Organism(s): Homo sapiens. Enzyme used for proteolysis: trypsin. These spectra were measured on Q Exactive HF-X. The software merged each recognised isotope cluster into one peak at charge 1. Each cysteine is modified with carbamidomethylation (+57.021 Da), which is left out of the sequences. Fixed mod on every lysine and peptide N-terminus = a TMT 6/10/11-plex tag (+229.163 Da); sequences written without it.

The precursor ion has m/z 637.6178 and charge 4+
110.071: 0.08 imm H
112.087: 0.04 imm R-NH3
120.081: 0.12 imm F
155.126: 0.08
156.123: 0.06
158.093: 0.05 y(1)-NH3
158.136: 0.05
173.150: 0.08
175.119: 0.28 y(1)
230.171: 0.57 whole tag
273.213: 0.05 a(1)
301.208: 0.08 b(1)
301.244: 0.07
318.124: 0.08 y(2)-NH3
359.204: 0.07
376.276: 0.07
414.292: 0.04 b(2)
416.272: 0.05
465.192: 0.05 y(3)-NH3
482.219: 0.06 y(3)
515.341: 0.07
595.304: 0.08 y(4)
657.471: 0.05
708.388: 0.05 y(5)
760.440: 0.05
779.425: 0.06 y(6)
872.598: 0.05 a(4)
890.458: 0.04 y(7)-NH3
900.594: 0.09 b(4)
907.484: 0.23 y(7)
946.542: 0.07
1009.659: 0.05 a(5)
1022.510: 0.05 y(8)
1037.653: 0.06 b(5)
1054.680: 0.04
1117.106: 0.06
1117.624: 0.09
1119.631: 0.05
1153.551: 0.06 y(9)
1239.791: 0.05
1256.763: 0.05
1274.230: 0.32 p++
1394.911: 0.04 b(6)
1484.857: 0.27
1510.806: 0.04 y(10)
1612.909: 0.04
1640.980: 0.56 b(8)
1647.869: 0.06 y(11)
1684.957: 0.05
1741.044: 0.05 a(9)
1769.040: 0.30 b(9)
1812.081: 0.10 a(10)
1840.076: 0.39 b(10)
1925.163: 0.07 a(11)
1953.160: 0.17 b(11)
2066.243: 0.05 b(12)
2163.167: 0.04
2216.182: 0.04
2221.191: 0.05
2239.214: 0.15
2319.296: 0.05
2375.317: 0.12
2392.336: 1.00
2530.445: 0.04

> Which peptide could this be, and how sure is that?
AIKEHKMDQAIIFCR (0.99)

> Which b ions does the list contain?
b1, b2, b4, b5, b6, b8, b9, b10, b11 and b12.